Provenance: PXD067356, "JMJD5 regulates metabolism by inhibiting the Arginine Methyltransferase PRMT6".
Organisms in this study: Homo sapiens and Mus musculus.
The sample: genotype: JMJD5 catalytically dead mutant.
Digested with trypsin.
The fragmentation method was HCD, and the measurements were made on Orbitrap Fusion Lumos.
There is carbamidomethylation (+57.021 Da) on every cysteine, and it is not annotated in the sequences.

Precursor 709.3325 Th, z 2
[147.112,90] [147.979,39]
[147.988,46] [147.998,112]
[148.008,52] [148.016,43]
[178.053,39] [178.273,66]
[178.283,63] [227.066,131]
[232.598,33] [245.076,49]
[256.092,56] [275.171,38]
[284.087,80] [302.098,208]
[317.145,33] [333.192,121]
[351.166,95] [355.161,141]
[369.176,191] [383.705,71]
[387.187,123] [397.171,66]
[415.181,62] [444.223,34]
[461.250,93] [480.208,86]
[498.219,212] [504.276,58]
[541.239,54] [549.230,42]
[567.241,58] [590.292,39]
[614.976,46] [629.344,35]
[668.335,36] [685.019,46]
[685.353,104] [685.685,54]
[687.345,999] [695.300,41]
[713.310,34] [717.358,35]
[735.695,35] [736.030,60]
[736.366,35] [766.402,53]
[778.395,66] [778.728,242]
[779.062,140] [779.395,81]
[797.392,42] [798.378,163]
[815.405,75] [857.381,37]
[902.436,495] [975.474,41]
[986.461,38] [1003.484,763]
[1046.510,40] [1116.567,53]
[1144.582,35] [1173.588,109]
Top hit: EDGLTSQPEQWK [confident, 99%]
PTMs: none; Calculated mass: 1416.6521 Da; Bond coverage: 10 of 11; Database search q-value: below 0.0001
Fragment matches: {"y1": 147.112, "y2": 333.192, "y3": 461.250, "y4": 590.292, "y5": 687.345, "y6": 815.405, "y7": 902.436, "y8": 1003.484, "y9": 1116.567, "y10": 1173.588, "b2": 245.076, "b3": 302.098, "b4": 415.181, "y3-17": 444.223, "y6-18": 797.392, "y6-17": 798.378, "y8-17": 986.461, "b2-18": 227.066, "b3-18": 284.087, "b4-18": 397.171, "b5-18": 498.219, "b7-18": 713.310, "a4": 387.187, "TSQ internal": 317.145, "QPE internal": 355.161, "PEQW internal": 541.239}